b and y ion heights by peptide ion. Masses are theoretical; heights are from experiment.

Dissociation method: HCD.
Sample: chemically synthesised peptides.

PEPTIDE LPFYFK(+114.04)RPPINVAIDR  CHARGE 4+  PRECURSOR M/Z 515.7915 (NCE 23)
175.119 60 y1
202.119 50 y3²⁺
211.144 30 b2
237.637 80 y4²⁺
287.171 60 y5²⁺
290.146 140 y2
344.193 20 y6²⁺
358.213 10 b3
403.230 880 y3
420.901 30 b9³⁺
449.261 120 y8²⁺
458.596 30 b10³⁺
474.267 880 y4
496.610 280 b11³⁺
497.788 30 y9²⁺
529.633 130 b12³⁺
533.795 10 b7²⁺
553.312 50 b13³⁺
568.318 20 y13³⁺
573.336 190 y5
575.838 20 y10²⁺
617.341 60 y14³⁺
630.848 30 b9²⁺
649.691 110 y15³⁺
668.344 20 b5
687.378 360 y6
744.411 1000 b11²⁺
793.946 460 b12²⁺
829.464 90 b13²⁺

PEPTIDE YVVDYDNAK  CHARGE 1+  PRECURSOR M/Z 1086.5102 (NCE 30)
147.113 120 y1
263.139 910 b2
332.193 1000 y3
447.220 710 y4
477.234 340 b4
610.283 940 y5
725.310 670 y6
824.378 520 y7
940.405 300 b8

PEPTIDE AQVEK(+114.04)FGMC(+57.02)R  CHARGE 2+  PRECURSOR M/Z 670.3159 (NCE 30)
175.119 110 y1
200.103 1000 b2
299.171 190 b3
335.150 140 y2
428.214 60 b4
456.713 130 y6²⁺
466.190 100 y3
521.234 70 y7²⁺
523.212 560 y4
570.768 240 y8²⁺
634.797 40 y9²⁺
670.280 920 y5
817.420 50 b6
912.418 570 y6
1041.460 900 y7
1140.529 930 y8

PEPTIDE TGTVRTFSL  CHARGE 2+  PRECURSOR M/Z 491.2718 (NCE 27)
132.102 700 y1
159.076 570 b2
219.134 1000 y2
260.124 210 b3
308.674 30 b6²⁺
366.202 80 y3
382.208 30 b7²⁺
412.237 70 y7²⁺
425.725 100 b8²⁺
440.748 10 y8²⁺
467.250 20 y4
515.294 160 b5
616.341 150 b6
623.351 490 y5
722.420 590 y6
763.410 660 b7
823.467 780 y7
850.442 530 b8
880.489 510 y8

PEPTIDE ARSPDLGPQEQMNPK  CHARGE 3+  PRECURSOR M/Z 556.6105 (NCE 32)
147.113 60 y1
228.146 30 b2
244.166 300 y2
264.132 20 b5²⁺
315.178 30 b3
320.674 30 b6²⁺
349.185 50 b7²⁺
358.208 120 y3
397.711 50 b8²⁺
461.741 30 b9²⁺
486.234 500 y8²⁺
489.249 130 y4
514.745 40 y9²⁺
526.262 40 b10²⁺
527.257 570 b5
590.291 20 b11²⁺
617.308 160 y5
640.341 300 b6
697.363 1000 b7
746.350 360 y6
874.409 160 y7
922.474 50 b9
971.461 110 y8
1028.483 50 y9
1051.517 30 b10

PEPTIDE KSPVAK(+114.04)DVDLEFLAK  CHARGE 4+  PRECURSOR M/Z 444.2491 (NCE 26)
147.113 190 y1
157.097 10 b3²⁺
166.121 20 y3²⁺
216.134 120 b2
218.150 430 y2
239.655 150 y4²⁺
242.150 20 b5²⁺
313.187 140 b3
331.234 310 y3
360.718 40 y6²⁺
363.219 30 b6²⁺
412.255 360 b4
420.732 150 b7²⁺
470.267 70 b8²⁺
478.302 1000 y4
483.293 170 b5
527.780 520 b9²⁺
543.294 10 b14³⁺
584.322 180 b10²⁺
607.345 520 y5
646.348 180 y10²⁺
648.843 100 b11²⁺
681.867 190 y11²⁺
720.429 150 y6
722.378 40 b12²⁺
725.430 60 b6
835.456 170 y7
840.457 90 b7
934.524 30 y8
939.526 30 b8
1049.551 60 y9
1054.553 50 b9

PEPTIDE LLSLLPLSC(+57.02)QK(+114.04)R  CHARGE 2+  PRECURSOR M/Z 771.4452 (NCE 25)
175.119 20 y1
227.175 50 b2
314.207 110 b3
427.292 250 b4
501.761 140 y7²⁺
540.376 130 b5
558.303 60 y8²⁺
614.845 10 y9²⁺
658.361 70 y10²⁺
705.346 20 y4
714.903 10 y11²⁺
792.378 40 y5
905.462 20 y6
1002.515 1000 y7
1115.599 90 y8
1228.683 10 y9
1315.715 30 y10

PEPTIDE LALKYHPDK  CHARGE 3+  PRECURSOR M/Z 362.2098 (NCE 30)
147.113 310 y1
180.100 60 y3²⁺
185.128 290 b2
248.629 60 y4²⁺
262.140 280 y2
298.213 50 b3
330.161 60 y5²⁺
359.193 1000 y3
426.307 40 b4
496.251 230 y4
589.371 70 b5
659.315 280 y5

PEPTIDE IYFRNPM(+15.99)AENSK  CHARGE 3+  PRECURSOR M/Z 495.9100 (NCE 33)
147.113 160 y1
234.145 210 y2
277.155 90 b2
348.188 160 y3
396.681 140 y7²⁺
477.230 70 y4
531.753 100 y9²⁺
548.267 160 y5
580.324 70 b4
605.288 1000 y10²⁺
686.819 730 y11²⁺
694.367 160 b5
792.356 50 y7
906.399 20 y8

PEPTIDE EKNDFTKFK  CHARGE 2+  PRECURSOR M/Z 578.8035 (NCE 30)
147.113 520 y1
258.145 60 b2
294.181 460 y2
372.188 110 b3
422.276 160 y3
487.215 90 b4
514.282 390 y8²⁺
523.324 220 y4
670.392 320 y5
735.331 90 b6
785.419 330 y6
863.426 120 b7
899.462 1000 y7
1010.494 170 b8